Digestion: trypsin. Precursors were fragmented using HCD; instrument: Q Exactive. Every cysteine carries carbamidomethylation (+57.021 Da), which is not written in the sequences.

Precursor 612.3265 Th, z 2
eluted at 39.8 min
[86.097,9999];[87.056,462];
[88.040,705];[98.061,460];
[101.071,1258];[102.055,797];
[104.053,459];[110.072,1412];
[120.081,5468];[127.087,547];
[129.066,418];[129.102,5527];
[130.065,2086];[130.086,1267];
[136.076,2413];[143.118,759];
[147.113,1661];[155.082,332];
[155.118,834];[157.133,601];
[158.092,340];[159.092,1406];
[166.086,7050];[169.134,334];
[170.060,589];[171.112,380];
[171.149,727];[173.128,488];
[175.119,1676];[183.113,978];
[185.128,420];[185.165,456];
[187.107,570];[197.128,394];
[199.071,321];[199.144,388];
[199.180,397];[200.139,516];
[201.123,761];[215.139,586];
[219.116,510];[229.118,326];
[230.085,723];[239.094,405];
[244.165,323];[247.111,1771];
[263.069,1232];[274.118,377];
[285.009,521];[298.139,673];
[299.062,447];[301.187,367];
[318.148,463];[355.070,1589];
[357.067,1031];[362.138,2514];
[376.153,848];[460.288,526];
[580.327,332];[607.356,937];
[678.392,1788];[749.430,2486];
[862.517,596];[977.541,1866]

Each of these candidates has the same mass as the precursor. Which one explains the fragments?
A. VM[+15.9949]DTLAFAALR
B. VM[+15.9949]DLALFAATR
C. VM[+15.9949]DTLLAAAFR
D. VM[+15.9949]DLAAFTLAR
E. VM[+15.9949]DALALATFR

Answer: D, VM[+15.9949]DLAAFTLAR.

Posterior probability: 99%
Peak identities:
y1 175.119
y4 460.288
y5 607.356
y6 678.392
y7 749.430
y8 862.517
y9 977.541
b2 247.111
b3 362.138
y1-NH3 158.092
b2-CH4SO 183.113
b3-CH4SO 298.139
a2 219.116
parent-CH4SO(2+) 580.327
internal M[+15.9949]DL 376.153
Imm-L/I 86.097
Imm-D 88.040
Imm-M 104.053
Imm-F 120.081